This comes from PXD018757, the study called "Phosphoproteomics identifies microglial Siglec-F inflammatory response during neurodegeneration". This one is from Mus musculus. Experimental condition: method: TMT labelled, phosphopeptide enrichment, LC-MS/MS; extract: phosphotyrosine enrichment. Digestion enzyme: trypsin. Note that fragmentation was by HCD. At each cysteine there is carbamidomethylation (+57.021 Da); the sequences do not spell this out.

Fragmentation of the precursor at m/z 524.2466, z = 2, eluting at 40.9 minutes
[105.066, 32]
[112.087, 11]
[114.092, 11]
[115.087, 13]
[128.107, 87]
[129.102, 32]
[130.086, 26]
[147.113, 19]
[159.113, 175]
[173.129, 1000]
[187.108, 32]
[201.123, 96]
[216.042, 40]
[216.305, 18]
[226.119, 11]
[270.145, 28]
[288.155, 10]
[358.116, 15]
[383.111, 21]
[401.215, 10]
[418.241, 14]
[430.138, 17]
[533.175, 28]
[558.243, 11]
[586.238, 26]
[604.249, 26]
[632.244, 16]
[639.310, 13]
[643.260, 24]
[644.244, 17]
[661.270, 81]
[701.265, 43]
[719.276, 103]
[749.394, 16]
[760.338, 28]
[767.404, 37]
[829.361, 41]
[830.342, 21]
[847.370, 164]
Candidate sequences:
#1 SISVY(ph)RDK (99%)
Mods: phosphorylation on Y5; Molecular formula: C42H71N12O17P; Theoretical neutral mass: 1046.4798 Da; Precursor mass error: -1.1 ppm; Bonds covered: 5 of 7; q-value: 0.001; Protein: Thy-1 membrane glycoprotein (Thy1, P01831); Precursor neutral mass: 1046.479 Da
Fragment assignments:
173.129 → a2
159.113 → internal SV-28
847.370 → y6
201.123 → b2
661.270 → y4
829.361 → y6-18
216.042 → imm(Y(ph))
129.102 → y1-18
187.108 → internal SV
270.145 → b3-18
760.338 → y5
586.238 → internal SVY(ph)R
130.086 → y1-17
643.260 → y4-18
830.342 → y6-17
147.113 → y1
430.138 → internal SVY(ph)
644.244 → y4-17
418.241 → y3
112.087 → imm(R-17)
288.155 → b3
401.215 → y3-17